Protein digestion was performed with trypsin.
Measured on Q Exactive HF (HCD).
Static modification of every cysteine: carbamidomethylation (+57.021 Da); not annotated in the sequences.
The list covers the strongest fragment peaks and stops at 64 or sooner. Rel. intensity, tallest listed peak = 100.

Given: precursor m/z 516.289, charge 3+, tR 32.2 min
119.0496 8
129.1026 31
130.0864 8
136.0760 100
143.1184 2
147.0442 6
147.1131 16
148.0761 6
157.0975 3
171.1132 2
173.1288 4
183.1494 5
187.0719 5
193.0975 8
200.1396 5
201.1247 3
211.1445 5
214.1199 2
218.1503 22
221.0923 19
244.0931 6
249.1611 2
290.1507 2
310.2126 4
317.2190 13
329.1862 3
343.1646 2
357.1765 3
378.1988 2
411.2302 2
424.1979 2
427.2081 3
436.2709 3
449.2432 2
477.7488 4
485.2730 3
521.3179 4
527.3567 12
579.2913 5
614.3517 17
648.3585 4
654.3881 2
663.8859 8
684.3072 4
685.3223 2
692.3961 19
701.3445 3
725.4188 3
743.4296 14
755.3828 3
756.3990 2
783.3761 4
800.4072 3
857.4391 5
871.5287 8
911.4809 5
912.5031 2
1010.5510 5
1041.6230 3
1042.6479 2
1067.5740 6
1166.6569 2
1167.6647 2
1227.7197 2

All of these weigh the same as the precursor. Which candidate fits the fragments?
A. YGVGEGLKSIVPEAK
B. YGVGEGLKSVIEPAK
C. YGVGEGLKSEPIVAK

C, that is, YGVGEGLKSEPIVAK. b and y ions matched to peaks: 11 for A, 11 for B and 13 for C.

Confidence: 0.99
Peak labels:
* 129.1026 = y1-18
* 130.0864 = y1-17
* 136.0760 = immonium Y
* 143.1184 = GL-28 internal
* 147.1131 = y1
* 157.0975 = GV internal
* 171.1132 = GL internal
* 183.1494 = PI-28 internal
* 187.0719 = GE internal
* 193.0975 = a2
* 200.1396 = y2-18
* 201.1247 = y2-17
* 211.1445 = PI internal
* 214.1199 = GVG internal
* 218.1503 = y2
* 221.0923 = b2
* 244.0931 = GEG internal
* 310.2126 = PIV internal
* 317.2190 = y3
* 343.1646 = GVGE internal
* 357.1765 = GEGL internal
* 436.2709 = y8^2+
* 521.3179 = y10^2+
* 527.3567 = y5
* 614.3517 = y12^2+
* 663.8859 = y13^2+
* 692.3961 = y14^2+
* 725.4188 = y7-18
* 743.4296 = y7
* 871.5287 = y8
* 1041.6230 = y10